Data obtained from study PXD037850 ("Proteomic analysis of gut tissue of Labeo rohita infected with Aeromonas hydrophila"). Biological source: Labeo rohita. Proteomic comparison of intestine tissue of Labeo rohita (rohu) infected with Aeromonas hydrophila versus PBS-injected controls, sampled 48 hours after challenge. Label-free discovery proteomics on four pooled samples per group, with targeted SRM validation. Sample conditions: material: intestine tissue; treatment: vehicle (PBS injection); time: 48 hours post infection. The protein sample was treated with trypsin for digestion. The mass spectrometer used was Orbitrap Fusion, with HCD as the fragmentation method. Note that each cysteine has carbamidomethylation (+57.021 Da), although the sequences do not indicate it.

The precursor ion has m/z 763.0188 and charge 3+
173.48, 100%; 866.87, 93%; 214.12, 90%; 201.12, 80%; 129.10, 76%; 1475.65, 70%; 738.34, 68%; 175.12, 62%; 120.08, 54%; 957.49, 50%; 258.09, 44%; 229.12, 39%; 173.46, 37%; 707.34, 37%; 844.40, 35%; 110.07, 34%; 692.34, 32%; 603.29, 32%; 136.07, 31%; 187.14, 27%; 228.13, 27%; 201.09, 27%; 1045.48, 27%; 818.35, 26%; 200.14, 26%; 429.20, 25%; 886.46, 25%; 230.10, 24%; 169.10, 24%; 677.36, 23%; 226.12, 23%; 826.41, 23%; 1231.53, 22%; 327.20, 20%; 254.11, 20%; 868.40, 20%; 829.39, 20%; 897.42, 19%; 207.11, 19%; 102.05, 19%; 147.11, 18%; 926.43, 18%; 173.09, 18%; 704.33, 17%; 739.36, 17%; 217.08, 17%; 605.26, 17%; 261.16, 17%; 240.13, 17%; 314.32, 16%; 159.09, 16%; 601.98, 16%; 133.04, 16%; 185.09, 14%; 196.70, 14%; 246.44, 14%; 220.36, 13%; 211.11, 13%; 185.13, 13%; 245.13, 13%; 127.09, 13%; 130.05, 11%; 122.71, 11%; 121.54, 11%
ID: VNLNNPCPFWTDHSQCGLK
Confidence: firm, 99%
Lower-ranked matches: -
Mods: only the fixed ones
Elemental formula: C99H147N29O30S2
Backbone bonds with an ion: 10 of 18
Source protein: ERO1-like protein alpha (ROHU_011378, A0A498LKD0)
Organism: Labeo rohita
Measured neutral mass: 2286.035 Da
Order taken from the database: V1-N2, P8-F9, T11-D12, S14-L18
What each peak is: 110.07 Imm-H, 120.08 Imm-F, 129.10 y1-H2O, 133.04 Imm-C(cam), 147.11 y1, 159.09 Imm-W, 214.12 b2, 327.20 b3, 692.34 y6, 738.34 y12++, 818.35 y13++, 829.39 y7, 866.87 y14++, 926.43 y8-H2O, 1045.48 y9, 1231.53 y10, 1475.65 y12